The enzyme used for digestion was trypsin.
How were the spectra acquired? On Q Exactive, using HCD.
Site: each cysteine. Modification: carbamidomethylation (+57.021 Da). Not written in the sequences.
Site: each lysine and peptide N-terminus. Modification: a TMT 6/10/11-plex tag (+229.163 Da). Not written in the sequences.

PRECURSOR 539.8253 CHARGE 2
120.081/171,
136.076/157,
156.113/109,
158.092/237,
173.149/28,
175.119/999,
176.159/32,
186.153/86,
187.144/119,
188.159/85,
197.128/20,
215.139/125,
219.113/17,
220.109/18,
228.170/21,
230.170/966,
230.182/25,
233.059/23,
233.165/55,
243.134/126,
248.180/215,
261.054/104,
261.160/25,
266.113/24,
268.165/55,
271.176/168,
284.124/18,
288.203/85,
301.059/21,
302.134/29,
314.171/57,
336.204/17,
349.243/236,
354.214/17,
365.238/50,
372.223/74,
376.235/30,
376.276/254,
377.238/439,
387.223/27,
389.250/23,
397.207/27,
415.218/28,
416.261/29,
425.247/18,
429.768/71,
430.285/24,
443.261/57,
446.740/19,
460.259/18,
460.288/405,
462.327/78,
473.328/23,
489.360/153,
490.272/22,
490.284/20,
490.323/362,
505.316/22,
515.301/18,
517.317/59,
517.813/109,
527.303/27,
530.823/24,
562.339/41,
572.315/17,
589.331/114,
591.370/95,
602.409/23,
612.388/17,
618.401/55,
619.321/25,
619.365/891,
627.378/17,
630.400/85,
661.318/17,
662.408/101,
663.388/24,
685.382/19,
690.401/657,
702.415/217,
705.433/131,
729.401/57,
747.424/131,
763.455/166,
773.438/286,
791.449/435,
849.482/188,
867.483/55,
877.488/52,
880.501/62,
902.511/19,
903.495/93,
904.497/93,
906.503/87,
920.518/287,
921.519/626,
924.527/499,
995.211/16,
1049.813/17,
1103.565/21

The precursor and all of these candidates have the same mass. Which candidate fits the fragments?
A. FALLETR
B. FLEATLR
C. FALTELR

B, sequence FLEATLR. Matched b and y ions stand at 3 for A, 11 for B and 6 for C.

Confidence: very strong
Assignments:
y1 +R: 175.12
y2 +L: 288.20
y3 +T: 389.25
y4 +A: 460.29
y5 +E: 589.33
y6 +L: 702.42
b1 +F: 377.24
b2 +L: 490.32
b3 +E: 619.37
b4 +A: 690.40
b5 +T: 791.45
y1-NH3: 158.09
y2-NH3: 271.18
y3-NH3: 372.22
y4-NH3: 443.26
y6-NH3: 685.38
b5-H2O: 773.44
a1: 349.24
a2: 462.33
a3: 591.37
a4: 662.41
a5: 763.46
parent-H2O²⁺: 530.82
TL-CO internal: 187.14
TL-H2O internal: 197.13
TL internal: 215.14
LE internal: 243.13
EAT-H2O internal: 284.12
EAT internal: 302.13
LEA internal: 314.17
LEAT internal: 415.22
Imm-F: 120.08
intact tag: 230.17
Another precursor seems to contribute: SISLYYTGEK, 3+, precursor 540.31. Ions: y1 376.28, b2 430.29, y2 505.32, b3 517.32, y3 562.34, b4 630.40, y4 663.39